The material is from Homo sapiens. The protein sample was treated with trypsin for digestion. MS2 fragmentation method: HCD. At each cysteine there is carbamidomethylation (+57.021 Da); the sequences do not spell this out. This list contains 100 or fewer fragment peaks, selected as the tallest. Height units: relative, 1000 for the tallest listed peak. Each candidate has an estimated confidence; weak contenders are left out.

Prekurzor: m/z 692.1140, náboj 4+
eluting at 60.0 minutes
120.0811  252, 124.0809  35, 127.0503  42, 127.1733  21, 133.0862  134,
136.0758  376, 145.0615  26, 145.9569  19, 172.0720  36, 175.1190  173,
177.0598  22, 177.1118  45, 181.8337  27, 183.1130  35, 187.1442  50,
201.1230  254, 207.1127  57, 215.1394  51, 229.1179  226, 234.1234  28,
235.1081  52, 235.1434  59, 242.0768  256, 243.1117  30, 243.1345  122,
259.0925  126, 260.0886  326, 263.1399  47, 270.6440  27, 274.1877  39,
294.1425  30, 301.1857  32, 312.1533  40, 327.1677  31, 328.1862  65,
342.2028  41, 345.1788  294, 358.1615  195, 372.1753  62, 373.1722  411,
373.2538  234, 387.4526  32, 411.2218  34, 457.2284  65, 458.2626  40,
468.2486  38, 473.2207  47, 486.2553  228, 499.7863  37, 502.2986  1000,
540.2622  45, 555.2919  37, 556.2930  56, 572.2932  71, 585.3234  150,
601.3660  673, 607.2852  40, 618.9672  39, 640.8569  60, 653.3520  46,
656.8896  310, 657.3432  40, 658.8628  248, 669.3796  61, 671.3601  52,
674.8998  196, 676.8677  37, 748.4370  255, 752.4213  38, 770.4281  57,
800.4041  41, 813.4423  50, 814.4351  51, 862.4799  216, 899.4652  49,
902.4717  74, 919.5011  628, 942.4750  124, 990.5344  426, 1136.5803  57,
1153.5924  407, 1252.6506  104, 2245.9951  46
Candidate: GSDIIVDLEVTLEEVYAGNFVEVVR
Confidence: 0.99
Mods: none
Chemical formula: C124H197N29O42
Calculated mass: 2764.4171 Da
Precursor error: +3.5 ppm
Share of listed intensity explained: 78%
From protein: DnaJ homolog subfamily B member 11 (DNAJB11, Q9UBS4)
Organism: Homo sapiens
Order taken from the database: G1-S2, D7-L8, V10-V15
Ions assigned: imm. F at 120.0811; b2-H2O+ at 127.0503; imm. Y at 136.0758; b2+ at 145.0615; internal-GN at 172.0720; y1+ at 175.1190; internal-VT-H2O at 183.1130; internal-TL-CO at 187.1442; internal-VT at 201.1230; internal-YA-CO at 207.1127; internal-TL at 215.1394; internal-DI at 229.1179; internal-YA at 235.1081; internal-VY-CO at 235.1434; b3-H2O+ at 242.0768; internal-LE at 243.1345; internal-EE at 259.0925; b3+ at 260.0886; internal-VY at 263.1399; y2+ at 274.1877; y5++ at 301.1857; internal-IVD at 328.1862; internal-DII at 342.2028; a4+ at 345.1788; internal-DLE at 358.1615; internal-LEE at 372.1753; b4+ at 373.1722; y3+ at 373.2538; internal-VDLE at 457.2284; a5+ at 458.2626; b5-H2O+ at 468.2486; internal-TLEE at 473.2207; b5+ at 486.2553; y4+ at 502.2986; b6+ at 585.3234; y5+ at 601.3660; y6+ at 748.4370; b8+ at 813.4423; y7+ at 862.4799; y8-NH3+ at 902.4717; y8+ at 919.5011; b9+ at 942.4750; y9+ at 990.5344; y10-NH3+ at 1136.5803; y10+ at 1153.5924